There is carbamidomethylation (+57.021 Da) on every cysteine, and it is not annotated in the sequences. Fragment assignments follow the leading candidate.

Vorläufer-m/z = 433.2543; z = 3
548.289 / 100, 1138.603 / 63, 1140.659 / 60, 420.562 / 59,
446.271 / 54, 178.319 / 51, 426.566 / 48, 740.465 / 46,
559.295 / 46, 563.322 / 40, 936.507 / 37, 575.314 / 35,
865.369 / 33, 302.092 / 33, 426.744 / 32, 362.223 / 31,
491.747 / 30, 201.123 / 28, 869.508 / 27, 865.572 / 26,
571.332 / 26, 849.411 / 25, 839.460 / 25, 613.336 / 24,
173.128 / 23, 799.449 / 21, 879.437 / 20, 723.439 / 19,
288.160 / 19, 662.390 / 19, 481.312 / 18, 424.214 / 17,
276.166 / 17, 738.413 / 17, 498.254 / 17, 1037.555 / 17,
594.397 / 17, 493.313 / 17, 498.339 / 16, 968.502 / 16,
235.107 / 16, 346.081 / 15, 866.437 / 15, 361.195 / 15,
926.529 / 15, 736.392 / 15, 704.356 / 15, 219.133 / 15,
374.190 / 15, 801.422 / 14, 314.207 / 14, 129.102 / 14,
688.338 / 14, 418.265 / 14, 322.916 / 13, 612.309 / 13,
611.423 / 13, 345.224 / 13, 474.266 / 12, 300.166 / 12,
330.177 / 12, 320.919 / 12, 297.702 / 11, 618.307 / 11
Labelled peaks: 276.166 is y2+, 446.271 is y4+, 575.314 is y5+, 288.160 is y5++, 704.356 is y6+, 571.332 is y10++, 559.295 is z5+, 688.338 is z6+, 801.422 is z7+, 563.322 is z10++, 481.312 is b5+, 594.397 is b6+, 297.702 is b6++, 723.439 is b7+, 362.223 is b7++, 426.744 is b8++, 498.339 is c5+, 611.423 is c6+, 740.465 is c7+, 869.508 is c8+, 926.529 is c9+, 1140.659 is c11+, 129.102 is a2+
Possible identities: {"GVKPVLEEGLTR": "confident, 99%"}
Elemental formula: C57H100N16O18
Error: +0.7 ppm
Explained intensity: 38%
Backbone bonds with an ion: 8 of 11
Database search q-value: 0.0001
Residues whose order the peaks leave open: G1-V2, K3-V5

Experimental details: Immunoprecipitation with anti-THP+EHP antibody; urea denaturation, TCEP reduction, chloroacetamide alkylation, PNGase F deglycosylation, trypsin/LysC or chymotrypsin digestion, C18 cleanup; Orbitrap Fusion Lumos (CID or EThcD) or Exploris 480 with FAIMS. Experimental condition: organism: Homo sapiens; method: Orbitrap Fusion Lumos, trypsin digest, EThcD. Cleavage enzyme: trypsin. Precursors were fragmented using EThcD.